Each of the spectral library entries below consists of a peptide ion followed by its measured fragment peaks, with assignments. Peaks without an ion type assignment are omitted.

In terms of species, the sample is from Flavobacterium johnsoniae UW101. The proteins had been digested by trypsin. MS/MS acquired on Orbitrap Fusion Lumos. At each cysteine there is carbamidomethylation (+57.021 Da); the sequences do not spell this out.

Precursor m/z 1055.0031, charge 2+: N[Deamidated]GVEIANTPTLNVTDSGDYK
173.055 (56) = b2
197.128 (88) = int TL-H2O
215.139 (97) = int TL
216.098 (89) = int NT
225.123 (57) = int EI-H2O
229.118 (199) = int VE
243.134 (86) = int EI
244.129 (227) = a3
272.124 (331) = b3
286.139 (51) = int GVE
287.136 (65) = int ANT
294.182 (67) = int PTL-H2O
310.176 (320) = y2
312.192 (51) = int PTL
342.203 (54) = int VEI
373.172 (167) = a4
383.157 (83) = b4-H2O
401.167 (594) = b4
426.236 (125) = int PTLN
482.226 (106) = y4
486.256 (165) = a5
496.240 (64) = b5-H2O
514.252 (195) = b5
525.304 (129) = int PTLNV
557.293 (53) = a6
569.257 (343) = y5
585.288 (125) = b6
684.285 (209) = y6
783.354 (73) = b8-NH3
785.333 (376) = y7
884.401 (164) = y8
981.421 (51) = y9-NH3
982.426 (61) = y9-NH3 iso1
998.443 (312) = y9
1111.528 (120) = y10
1112.532 (164) = y10 iso1
1212.571 (59) = y11
1213.581 (85) = y11 iso1
1291.615 (55) = y12-H2O
1309.627 (770) = y12
1310.631 (1000) = y12 iso1
1410.676 (152) = y13
1411.682 (191) = y13 iso1
1506.703 (56) = y14-H2O
1507.701 (94) = y14-NH3
1524.713 (94) = y14
1578.739 (118) = y15-NH3
1595.752 (118) = y15
1596.757 (213) = y15 iso1
Certainty: 0.98